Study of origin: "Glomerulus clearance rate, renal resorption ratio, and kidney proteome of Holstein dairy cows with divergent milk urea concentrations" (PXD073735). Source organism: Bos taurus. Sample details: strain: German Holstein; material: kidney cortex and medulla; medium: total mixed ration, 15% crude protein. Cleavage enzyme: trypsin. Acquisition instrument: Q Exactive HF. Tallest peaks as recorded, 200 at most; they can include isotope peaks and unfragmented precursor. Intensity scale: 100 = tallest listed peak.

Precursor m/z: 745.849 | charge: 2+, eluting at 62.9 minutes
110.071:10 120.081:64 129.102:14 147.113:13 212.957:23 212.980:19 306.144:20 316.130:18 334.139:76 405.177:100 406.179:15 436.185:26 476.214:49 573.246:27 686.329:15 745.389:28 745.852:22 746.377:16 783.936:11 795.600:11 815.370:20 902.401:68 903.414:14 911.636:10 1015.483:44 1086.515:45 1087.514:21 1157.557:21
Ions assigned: 405.177: b4, 334.139: b3, 902.401: y7, 120.081: imm. F, 476.214: b5, 1086.515: y9, 1015.483: y8, 573.246: y4, 436.185: y3, 745.852: p^2, 1087.514: y9 isotope, 1157.557: y10, 815.370: y6, 306.144: a3, 316.130: b3-H2O, 686.329: y5, 406.179: b4 isotope, 129.102: y1-H2O, 147.113: y1, 110.071: imm. H
Proposed peptide: [+27.9949]-GTFAALSELHC[+71.0371]DK
P(correct): 90%
Modifications: formylation on the N-terminus and propionamide on C11
Share of listed intensity explained: 84%
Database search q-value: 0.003
Species: Bos taurus